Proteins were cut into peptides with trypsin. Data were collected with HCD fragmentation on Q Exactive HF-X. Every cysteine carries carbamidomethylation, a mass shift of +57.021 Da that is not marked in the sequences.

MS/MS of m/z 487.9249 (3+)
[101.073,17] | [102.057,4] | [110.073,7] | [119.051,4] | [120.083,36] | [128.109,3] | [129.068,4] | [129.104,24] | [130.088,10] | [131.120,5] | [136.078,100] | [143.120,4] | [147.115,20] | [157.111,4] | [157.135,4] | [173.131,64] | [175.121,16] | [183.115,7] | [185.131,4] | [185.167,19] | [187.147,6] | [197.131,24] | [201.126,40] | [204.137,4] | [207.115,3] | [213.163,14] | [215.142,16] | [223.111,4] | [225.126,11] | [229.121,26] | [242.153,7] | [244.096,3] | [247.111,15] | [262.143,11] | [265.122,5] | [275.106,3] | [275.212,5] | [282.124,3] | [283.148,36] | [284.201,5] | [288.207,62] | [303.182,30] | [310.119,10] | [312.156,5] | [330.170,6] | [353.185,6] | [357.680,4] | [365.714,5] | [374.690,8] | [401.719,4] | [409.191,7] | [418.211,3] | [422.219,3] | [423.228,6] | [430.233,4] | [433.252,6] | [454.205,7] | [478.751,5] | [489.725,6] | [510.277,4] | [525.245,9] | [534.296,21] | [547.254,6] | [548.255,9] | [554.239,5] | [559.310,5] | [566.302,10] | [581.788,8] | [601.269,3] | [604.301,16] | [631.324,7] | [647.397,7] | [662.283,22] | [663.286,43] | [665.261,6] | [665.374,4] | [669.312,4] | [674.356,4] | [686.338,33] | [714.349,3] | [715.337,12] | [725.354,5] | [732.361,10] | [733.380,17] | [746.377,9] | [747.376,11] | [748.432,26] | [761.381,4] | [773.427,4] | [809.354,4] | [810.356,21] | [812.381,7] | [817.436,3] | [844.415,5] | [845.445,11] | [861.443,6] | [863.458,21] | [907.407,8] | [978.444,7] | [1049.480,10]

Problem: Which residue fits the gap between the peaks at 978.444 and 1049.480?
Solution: Measured gap 71.036 versus residue mass 71.037: a match to alanine (A).

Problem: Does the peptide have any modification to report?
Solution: None to report.

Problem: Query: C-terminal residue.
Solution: K = lysine.

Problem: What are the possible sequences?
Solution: TVVLAACGGNEDKK 0.99

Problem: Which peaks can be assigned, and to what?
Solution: E immonium (102.057), y1-H2O (129.104), y1-NH3 (130.088), y1 (147.115), a2 (173.131), b2-H2O (183.115), b2 (201.126), y2 (275.212), y8 2+ (454.205), y9 2+ (489.725), y10 2+ (525.245), y11 2+ (581.788), y12 2+ (631.324), y7 (747.376), y8 (907.407), y9 (978.444), y10 (1049.480)

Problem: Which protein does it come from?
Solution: Extracellular electron transfer flavoprotein PplA (pplA, A0AAW9K6Z1, Carnobacterium maltaromaticum), residues 17 to 30.

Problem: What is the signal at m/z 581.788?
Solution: The m/z 581.788 peak is y11 2+, meaning the last 11 residues (LAACGGNEDKK), charge 2+.

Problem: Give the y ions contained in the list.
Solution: y1, y2, y7, y8, y9, y10, y11 and y12.